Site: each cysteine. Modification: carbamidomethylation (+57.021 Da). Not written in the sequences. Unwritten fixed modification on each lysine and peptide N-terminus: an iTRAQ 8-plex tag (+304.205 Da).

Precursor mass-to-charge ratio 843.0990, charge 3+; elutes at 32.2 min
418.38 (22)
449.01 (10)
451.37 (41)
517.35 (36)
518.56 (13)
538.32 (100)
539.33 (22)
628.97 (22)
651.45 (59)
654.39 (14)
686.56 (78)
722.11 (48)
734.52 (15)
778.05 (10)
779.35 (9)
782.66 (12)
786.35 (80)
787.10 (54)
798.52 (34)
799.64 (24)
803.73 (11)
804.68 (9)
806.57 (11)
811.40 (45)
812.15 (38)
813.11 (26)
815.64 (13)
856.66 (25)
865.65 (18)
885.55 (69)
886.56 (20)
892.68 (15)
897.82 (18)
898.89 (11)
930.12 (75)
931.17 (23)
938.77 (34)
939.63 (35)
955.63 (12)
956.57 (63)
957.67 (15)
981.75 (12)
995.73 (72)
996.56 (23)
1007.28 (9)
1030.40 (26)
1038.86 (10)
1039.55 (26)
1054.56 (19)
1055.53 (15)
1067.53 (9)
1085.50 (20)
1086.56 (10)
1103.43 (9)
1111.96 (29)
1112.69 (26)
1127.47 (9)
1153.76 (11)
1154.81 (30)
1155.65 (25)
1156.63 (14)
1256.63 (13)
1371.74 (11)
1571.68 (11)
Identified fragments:
418.38  b(1)+
449.01  b(5)++
451.37  y(1)+
517.35  b(2)+
538.32  y(2)+
539.33  y(2)+ isotope
628.97  b(9)++
651.45  y(3)+
654.39  b(3)+
686.56  b(10)++
722.11  b(11)++
782.66  b(4)+
786.35  b(12)++
798.52  y(4)+
856.66  b(14)-H2O++
865.65  b(14)++
885.55  y(5)+
886.56  y(5)+ isotope
930.12  b(15)-H2O++
938.77  b(15)++
955.63  a(6)+
956.57  y(6)+
957.67  y(6)+ isotope
995.73  b(16)++
1054.56  b(7)+
1085.50  y(7)+
1086.56  y(7)+ isotope
1156.63  y(8)+
1256.63  b(9)+
1371.74  b(10)+
1571.68  b(12)+
Candidates:
#1 LVHQNSASDDAEASM(ox)ISK - 99%
PTMs: oxidation on M15 | Elemental formula: C91[13C]14H175N29[15N]2O38S | Precursor error: -3.7 ppm | Matched intensity: 63% | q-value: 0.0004

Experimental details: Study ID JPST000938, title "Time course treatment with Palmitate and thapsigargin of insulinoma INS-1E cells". The sample comes from Rattus rattus. Proteins were proteolysed with trypsin. MS/MS on LTQ Orbitrap Velos, fragmentation by CID. Fragment tolerance: 0.5 m/z.